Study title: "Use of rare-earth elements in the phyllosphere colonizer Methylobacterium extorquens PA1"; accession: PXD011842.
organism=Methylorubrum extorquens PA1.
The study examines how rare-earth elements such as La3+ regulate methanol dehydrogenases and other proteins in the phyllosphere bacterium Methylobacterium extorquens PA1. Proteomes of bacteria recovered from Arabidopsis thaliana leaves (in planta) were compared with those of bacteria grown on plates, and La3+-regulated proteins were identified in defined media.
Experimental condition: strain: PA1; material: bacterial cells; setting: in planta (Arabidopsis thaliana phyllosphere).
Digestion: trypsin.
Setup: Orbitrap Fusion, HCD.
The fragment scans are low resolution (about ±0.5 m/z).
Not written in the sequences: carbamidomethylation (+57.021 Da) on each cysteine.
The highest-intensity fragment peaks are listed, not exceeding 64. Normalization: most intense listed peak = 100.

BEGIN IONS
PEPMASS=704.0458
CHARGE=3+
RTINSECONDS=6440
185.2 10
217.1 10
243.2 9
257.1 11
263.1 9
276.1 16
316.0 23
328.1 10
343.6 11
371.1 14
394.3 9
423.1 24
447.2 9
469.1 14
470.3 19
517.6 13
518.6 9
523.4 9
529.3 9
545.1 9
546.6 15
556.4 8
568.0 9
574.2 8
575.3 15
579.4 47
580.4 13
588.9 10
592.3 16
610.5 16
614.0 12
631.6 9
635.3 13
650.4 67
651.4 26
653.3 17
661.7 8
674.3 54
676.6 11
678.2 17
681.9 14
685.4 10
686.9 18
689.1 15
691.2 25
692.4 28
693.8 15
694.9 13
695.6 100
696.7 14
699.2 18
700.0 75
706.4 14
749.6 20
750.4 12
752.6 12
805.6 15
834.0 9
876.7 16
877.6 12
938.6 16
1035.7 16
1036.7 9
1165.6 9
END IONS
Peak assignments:
  276.1 y2
  423.1 y3
  579.4 y5
  650.4 y6
  749.6 y7
  1035.7 y10
  217.1 b2
  316.0 b3
  592.3 b5
  691.2 b6
  580.4 y5 13C
  651.4 y6 13C
  1036.7 y10 13C
Peptide matches:
- TDVLYVALAEGTQVAGVFTR, 99%
Elemental formula: C95H152N24O30; Monoisotopic mass: 2109.1106 Da; Precursor mass error: +2.3 ppm; Share of listed intensity explained: 27%; Backbone bonds with an ion: 10 of 19; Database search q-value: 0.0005; From protein: Arginine biosynthesis bifunctional protein ArgJ (argJ, A0AAX3WFL6); Measured neutral mass: 2109.116 Da; Order taken from the database: T1-D2, L4-Y5, A7-E10, G11-Q13, G16-V17, T19-R20